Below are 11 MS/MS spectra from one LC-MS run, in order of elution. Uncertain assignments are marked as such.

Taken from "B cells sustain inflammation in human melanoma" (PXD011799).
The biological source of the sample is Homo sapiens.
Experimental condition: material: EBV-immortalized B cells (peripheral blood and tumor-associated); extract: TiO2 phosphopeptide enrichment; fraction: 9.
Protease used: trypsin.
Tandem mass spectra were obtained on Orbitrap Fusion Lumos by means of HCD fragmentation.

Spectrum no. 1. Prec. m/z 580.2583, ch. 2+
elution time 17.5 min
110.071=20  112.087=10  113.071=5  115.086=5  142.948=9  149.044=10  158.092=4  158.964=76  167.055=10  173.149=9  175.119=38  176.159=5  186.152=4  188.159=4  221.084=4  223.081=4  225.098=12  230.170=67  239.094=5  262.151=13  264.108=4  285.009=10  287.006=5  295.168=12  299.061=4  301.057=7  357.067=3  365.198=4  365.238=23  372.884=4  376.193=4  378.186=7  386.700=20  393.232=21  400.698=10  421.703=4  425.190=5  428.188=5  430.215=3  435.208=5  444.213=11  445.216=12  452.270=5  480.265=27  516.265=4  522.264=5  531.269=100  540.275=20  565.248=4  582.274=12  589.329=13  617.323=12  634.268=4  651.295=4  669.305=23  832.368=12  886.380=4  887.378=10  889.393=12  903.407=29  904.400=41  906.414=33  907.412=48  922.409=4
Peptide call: [+229.1629]-YSHS[+79.9663]NSR (0.99)
Modifications: a TMT 6/10/11-plex tag on the N-terminus and phosphorylation on S4; Theoretical neutral mass: 1158.5022 Da
Annotation: 531.269 -> p-H3PO4²⁺, 230.170 -> intact tag, 175.119 -> y1, 480.265 -> b2, 669.305 -> y6-H3PO4, 365.238 -> a1, 393.232 -> b1, 110.071 -> imm. H, 262.151 -> y2, 589.329 -> a3, 582.274 -> y5-H3PO4, 445.216 -> y4-H3PO4, 617.323 -> b3, 444.213 -> b6-H3PO4²⁺, 400.698 -> b5-H3PO4²⁺, 112.087 -> imm. R-NH3, 452.270 -> a2, 158.092 -> y1-NH3, 376.193 -> y3

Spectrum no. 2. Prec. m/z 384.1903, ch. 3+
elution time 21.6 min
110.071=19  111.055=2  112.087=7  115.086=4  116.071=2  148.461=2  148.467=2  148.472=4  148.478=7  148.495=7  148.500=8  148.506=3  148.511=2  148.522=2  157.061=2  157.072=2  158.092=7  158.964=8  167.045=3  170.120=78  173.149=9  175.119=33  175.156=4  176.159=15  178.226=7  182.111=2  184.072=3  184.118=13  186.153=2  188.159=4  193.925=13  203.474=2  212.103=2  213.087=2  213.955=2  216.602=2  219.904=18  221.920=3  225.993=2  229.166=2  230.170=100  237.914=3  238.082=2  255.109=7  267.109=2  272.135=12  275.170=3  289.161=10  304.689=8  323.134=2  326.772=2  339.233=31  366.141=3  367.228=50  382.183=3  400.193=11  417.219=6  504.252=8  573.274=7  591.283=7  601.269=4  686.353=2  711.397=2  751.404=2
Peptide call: [+229.1629]-HLS[+79.9663]SQNR (0.99)
Modifications: a TMT 6/10/11-plex tag on the N-terminus and phosphorylation on S3; Theoretical neutral mass: 1149.5495 Da
Annotation: 230.170 -> intact tag, 367.228 -> b1, 175.119 -> y1, 339.233 -> a1, 110.071 -> imm. H, 184.118 -> b1²⁺, 272.135 -> y2-NH3, 400.193 -> y3-NH3, 289.161 -> y2, 504.252 -> y4, 573.274 -> y5-H3PO4, 112.087 -> imm. R-NH3, 158.092 -> y1-NH3, 417.219 -> y3, 275.170 -> b3-H3PO4²⁺, 686.353 -> y6-H3PO4

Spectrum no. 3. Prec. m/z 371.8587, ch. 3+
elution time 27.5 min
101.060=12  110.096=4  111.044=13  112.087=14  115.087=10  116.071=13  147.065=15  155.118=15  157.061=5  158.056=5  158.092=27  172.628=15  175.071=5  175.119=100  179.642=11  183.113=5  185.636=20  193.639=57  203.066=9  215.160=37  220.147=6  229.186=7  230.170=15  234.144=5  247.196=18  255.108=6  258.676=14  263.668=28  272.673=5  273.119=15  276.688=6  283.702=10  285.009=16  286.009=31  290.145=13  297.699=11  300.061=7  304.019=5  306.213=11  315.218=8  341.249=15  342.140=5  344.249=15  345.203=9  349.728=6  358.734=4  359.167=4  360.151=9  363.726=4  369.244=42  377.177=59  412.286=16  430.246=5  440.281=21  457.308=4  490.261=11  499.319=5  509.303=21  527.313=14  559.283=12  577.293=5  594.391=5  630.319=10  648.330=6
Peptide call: [+229.1629]-RAS[+79.9663]LSDR (0.99)
Modifications: a TMT 6/10/11-plex tag on the N-terminus and phosphorylation on S3; Theoretical neutral mass: 1112.5542 Da
Annotation: 175.119 -> y1, 377.177 -> y3, 193.639 -> b1²⁺, 263.668 -> b3-H3PO4²⁺, 158.092 -> y1-NH3, 440.281 -> b2-NH3, 273.119 -> y2-NH3, 230.170 -> intact tag, 112.087 -> imm. R-NH3, 290.145 -> y2, 559.283 -> y5-H3PO4, 490.261 -> y4, 630.319 -> y6-H3PO4, 360.151 -> y3-NH3, 203.066 -> internal SD, 175.071 -> internal SD-CO, 359.167 -> y3-H2O, 457.308 -> b2, 363.726 -> b5-H3PO4²⁺

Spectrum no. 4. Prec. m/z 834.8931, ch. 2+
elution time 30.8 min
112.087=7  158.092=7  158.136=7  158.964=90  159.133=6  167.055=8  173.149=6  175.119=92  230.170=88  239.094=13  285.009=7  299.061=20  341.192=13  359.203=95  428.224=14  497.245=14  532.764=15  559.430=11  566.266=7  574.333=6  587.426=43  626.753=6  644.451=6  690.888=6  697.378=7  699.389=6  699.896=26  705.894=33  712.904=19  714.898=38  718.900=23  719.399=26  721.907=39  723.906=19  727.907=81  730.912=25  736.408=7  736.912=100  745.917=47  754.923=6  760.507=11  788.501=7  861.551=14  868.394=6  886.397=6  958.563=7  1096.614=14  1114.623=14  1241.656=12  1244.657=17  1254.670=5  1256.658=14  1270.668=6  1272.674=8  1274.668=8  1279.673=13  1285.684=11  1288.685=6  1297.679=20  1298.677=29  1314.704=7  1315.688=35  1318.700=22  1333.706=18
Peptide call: [+229.1629]-K[+229.1629]GGSTSS[+79.9663]S[+79.9663]PSR (0.40); else [+229.1629]-K[+229.1629]GGSTS[+79.9663]SS[+79.9663]PSR (0.35); else [+229.1629]-K[+229.1629]GGST[+79.9663]SSS[+79.9663]PSR (0.15)
Annotation under the best match: 359.203 -> y3, 175.119 -> y1, 230.170 -> intact tag, 587.426 -> b1, 428.224 -> y4-H3PO4, 341.192 -> y3-H2O, 559.430 -> a1, 760.507 -> a4, 788.501 -> b4, 158.092 -> y1-NH3, 112.087 -> imm. R-NH3, 958.563 -> b6-H2O, 644.451 -> b2

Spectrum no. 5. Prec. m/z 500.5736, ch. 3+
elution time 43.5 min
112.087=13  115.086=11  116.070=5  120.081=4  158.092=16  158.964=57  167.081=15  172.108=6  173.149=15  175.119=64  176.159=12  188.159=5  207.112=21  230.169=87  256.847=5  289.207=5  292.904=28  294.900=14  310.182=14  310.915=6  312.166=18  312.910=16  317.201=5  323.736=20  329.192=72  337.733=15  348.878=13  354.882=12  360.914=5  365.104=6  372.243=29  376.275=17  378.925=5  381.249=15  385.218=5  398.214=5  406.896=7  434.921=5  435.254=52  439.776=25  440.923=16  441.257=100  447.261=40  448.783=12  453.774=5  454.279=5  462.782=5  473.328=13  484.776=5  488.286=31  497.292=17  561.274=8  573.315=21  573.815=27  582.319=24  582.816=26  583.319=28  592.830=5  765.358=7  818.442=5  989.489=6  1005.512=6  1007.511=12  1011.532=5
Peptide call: [+229.1629]-SK[+229.1629]S[+79.9663]YS[+79.9663]PGR (0.98)
Modifications: a TMT 6/10/11-plex tag on the N-terminus, a TMT 6/10/11-plex tag on K2, phosphorylation on S3 and phosphorylation on S5; Theoretical neutral mass: 1498.6988 Da
Annotation: 230.169 -> intact tag, 329.192 -> y3, 175.119 -> y1, 372.243 -> b3-H3PO4²⁺, 312.166 -> y3-NH3, 158.092 -> y1-NH3, 337.733 -> b2²⁺, 112.087 -> imm. R-NH3, 561.274 -> y5-H3PO4, 289.207 -> a1, 317.201 -> b1, 454.279 -> b4-H3PO4²⁺ isotope, 398.214 -> y4-H3PO4, 453.774 -> b4-H3PO4²⁺

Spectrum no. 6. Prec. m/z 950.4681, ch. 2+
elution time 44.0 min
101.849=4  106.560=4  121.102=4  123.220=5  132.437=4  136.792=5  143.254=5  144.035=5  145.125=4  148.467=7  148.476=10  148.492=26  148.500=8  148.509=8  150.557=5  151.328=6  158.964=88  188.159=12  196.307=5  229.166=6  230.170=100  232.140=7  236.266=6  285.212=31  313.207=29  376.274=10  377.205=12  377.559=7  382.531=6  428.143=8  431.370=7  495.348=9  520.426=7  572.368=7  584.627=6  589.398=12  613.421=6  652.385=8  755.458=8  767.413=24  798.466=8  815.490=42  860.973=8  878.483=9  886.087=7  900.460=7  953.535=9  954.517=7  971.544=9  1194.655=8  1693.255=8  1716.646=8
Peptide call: [+229.1629]-M[+15.9949]PIEDSS[+79.9663]PEK[+229.1629]GR (0.75); else [+229.1629]-M[+15.9949]PIEDS[+79.9663]SPEK[+229.1629]GR (0.15)
Annotation under the best match: 230.170 -> intact tag, 815.490 -> y5, 767.413 -> b5-CH4SO, 589.398 -> y3, 377.205 -> b1, 971.544 -> y7-H3PO4, 798.466 -> y5-NH3, 652.385 -> b4-CH4SO, 232.140 -> y2, 572.368 -> y3-NH3

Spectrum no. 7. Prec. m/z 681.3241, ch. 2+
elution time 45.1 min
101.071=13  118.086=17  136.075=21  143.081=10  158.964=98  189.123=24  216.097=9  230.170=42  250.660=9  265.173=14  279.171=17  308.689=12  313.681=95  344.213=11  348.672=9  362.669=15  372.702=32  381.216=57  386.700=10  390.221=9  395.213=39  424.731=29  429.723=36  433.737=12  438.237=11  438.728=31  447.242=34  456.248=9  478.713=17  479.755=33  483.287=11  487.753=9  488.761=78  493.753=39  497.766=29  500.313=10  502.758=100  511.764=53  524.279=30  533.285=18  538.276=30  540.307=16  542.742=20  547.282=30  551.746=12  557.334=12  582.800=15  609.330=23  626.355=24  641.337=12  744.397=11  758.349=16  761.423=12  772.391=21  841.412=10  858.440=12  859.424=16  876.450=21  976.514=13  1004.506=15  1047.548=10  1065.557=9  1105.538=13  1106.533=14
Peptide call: [+229.1629]-NRGS[+79.9663]YSQAAV (0.99)
Modifications: a TMT 6/10/11-plex tag on the N-terminus and phosphorylation on S4; Theoretical neutral mass: 1360.6339 Da
Annotation: 502.758 -> b7-H3PO4²⁺, 230.170 -> intact tag, 395.213 -> b5-H3PO4²⁺, 438.728 -> b6-H3PO4²⁺, 538.276 -> b8-H3PO4²⁺, 626.355 -> b4-H3PO4, 189.123 -> y2, 876.450 -> b6-H3PO4, 136.075 -> imm. Y, 542.742 -> b7-H2O²⁺, 478.713 -> b6-H2O²⁺, 118.086 -> y1, 540.307 -> b3-NH3, 1004.506 -> b7-H3PO4, 101.071 -> imm. Q, 551.746 -> b7²⁺, 557.334 -> b3, 344.213 -> b1, 483.287 -> b2-NH3, 500.313 -> b2

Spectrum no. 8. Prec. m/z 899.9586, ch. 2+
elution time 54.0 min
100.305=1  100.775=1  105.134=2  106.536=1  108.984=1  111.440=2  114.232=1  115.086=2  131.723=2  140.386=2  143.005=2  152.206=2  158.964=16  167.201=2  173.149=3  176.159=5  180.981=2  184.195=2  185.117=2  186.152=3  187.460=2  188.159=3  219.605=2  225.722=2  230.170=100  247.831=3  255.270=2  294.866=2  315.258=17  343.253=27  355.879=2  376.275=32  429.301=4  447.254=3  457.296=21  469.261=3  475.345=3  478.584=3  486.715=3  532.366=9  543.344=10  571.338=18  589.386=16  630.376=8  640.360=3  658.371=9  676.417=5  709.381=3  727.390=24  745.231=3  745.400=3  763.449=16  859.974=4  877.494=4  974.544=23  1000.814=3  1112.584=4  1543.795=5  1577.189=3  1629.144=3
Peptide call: [+229.1629]-LNNSS[+79.9663]PNSSGGVK[+229.1629] (0.99)
Modifications: a TMT 6/10/11-plex tag on the N-terminus, phosphorylation on S5 and a TMT 6/10/11-plex tag on K13; Theoretical neutral mass: 1797.9028 Da
Annotation: 230.170 -> intact tag, 376.275 -> y1, 343.253 -> b1, 727.390 -> b5-H3PO4, 974.544 -> y8, 457.296 -> b2, 571.338 -> b3, 315.258 -> a1, 589.386 -> y4, 763.449 -> y6, 543.344 -> a3, 658.371 -> b4, 532.366 -> y3, 630.376 -> a4, 676.417 -> y5, 877.494 -> y7, 429.301 -> a2, 640.360 -> b4-H2O, 475.345 -> y2

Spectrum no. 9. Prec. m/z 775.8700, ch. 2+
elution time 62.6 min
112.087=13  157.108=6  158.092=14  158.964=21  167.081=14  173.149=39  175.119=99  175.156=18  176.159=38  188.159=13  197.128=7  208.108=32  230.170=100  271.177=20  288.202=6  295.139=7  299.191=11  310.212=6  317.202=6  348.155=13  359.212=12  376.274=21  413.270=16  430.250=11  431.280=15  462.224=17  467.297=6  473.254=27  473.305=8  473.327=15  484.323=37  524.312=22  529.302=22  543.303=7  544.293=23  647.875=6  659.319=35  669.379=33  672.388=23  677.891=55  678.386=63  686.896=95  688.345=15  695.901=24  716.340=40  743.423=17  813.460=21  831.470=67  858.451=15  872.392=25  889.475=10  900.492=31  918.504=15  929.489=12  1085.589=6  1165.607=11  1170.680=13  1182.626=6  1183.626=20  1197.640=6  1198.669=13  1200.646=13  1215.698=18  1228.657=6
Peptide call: [+229.1629]-SRS[+79.9663]PYS[+79.9663]PVLR (0.60); else [+229.1629]-S[+79.9663]RS[+79.9663]PYSPVLR (0.25); else [+229.1629]-S[+79.9663]RSPYS[+79.9663]PVLR (0.05)
Annotation under the best match: 230.170 -> intact tag, 175.119 -> y1, 484.323 -> y4, 813.460 -> y7-H3PO4, 271.177 -> y2-NH3, 158.092 -> y1-NH3, 112.087 -> imm. R-NH3, 473.305 -> b2, 317.202 -> b1, 288.202 -> y2, 467.297 -> y4-NH3, 157.108 -> y1-H2O

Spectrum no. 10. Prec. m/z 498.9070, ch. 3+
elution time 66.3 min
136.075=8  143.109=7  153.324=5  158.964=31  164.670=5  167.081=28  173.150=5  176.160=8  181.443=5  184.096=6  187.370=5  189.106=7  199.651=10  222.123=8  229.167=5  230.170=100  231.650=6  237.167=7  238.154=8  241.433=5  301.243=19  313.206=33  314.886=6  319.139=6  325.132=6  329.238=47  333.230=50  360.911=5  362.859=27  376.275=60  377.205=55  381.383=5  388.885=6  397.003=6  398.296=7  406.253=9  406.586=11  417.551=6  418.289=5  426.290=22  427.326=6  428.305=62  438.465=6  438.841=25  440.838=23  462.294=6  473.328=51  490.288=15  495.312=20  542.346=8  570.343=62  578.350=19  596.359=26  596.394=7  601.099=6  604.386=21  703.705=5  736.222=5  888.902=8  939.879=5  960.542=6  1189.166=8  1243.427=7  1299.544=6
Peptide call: [+229.1629]-M[+15.9949]IST[+79.9663]PS[+79.9663]PK[+229.1629] (0.50); else [+229.1629]-M[+15.9949]IS[+79.9663]TPS[+79.9663]PK[+229.1629] (0.30); else [+229.1629]-M[+15.9949]IS[+79.9663]T[+79.9663]PSPK[+229.1629] (0.15)
Annotation under the best match: 230.170 -> intact tag, 376.275 -> y1, 377.205 -> b1, 473.328 -> y2, 426.290 -> b2-CH4SO, 490.288 -> b2, 542.346 -> y3-H3PO4, 237.167 -> y2²⁺, 462.294 -> a2

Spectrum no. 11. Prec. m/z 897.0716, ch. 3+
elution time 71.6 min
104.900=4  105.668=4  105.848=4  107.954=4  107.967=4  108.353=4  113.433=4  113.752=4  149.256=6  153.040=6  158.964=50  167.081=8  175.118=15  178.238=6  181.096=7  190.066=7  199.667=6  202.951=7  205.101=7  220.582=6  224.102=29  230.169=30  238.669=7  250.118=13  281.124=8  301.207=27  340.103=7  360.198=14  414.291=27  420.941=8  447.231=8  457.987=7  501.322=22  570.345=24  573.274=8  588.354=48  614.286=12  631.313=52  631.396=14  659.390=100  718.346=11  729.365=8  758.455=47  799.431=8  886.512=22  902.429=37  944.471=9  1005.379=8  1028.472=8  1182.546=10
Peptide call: [+229.1629]-ALSSAVQAS[+79.9663]PTSPGGS[+79.9663]PSSPSSGQR (0.70); else [+229.1629]-ALSSAVQASPTS[+79.9663]PGGS[+79.9663]PSSPSSGQR (0.15); else [+229.1629]-ALSSAVQAS[+79.9663]PTS[+79.9663]PGGSPSSPSSGQR (0.05)
Annotation under the best match: 659.390 -> b5, 631.313 -> y6, 588.354 -> b4, 758.455 -> b6, 902.429 -> y9, 230.169 -> intact tag, 301.207 -> b1, 414.291 -> b2, 570.345 -> b4-H2O, 886.512 -> b7, 501.322 -> b3, 175.118 -> y1, 360.198 -> y3, 631.396 -> a5, 614.286 -> y6-NH3, 718.346 -> y7, 1182.546 -> y13-H3PO4, 447.231 -> y4, 1028.472 -> y11-H3PO4